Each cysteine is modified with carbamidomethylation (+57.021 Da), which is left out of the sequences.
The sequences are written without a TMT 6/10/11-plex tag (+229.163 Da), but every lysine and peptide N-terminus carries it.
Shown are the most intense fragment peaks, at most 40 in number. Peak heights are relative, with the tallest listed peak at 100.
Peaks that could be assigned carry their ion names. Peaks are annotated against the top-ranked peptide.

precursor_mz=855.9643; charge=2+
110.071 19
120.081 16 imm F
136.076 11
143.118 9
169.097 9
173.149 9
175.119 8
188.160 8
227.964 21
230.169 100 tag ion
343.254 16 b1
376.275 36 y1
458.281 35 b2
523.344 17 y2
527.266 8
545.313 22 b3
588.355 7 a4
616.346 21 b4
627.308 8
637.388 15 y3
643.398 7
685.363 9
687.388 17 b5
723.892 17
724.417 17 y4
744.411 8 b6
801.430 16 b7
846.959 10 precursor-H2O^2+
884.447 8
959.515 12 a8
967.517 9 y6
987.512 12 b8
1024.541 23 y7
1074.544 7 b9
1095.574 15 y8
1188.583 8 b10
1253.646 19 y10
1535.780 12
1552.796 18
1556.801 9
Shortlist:
1. LDSAAGGWSNFK, probability 0.99
Monoisotopic mass: 1709.9143 Da | Intensity explained: 71% | Cleavages seen: 11 of 11 | Source protein: Muscle-specific protein 300 kDa (Msp300, M9MRD1) | Position in protein: 1502-1513 | Residues whose order the peaks leave open: none

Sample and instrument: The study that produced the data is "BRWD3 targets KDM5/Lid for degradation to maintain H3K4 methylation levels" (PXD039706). The origin of the sample is Drosophila melanogaster. Sample conditions: material: embryos; time: 18-24 h after egg laying; extract: anti-HA immunoprecipitation; mixed conditions: BRWD3-HA IP and Oregon-R control IP, 3 replicates each. Enzymatic digestion was performed using trypsin. The measurements used Orbitrap Fusion as the mass spectrometer and HCD for fragmentation.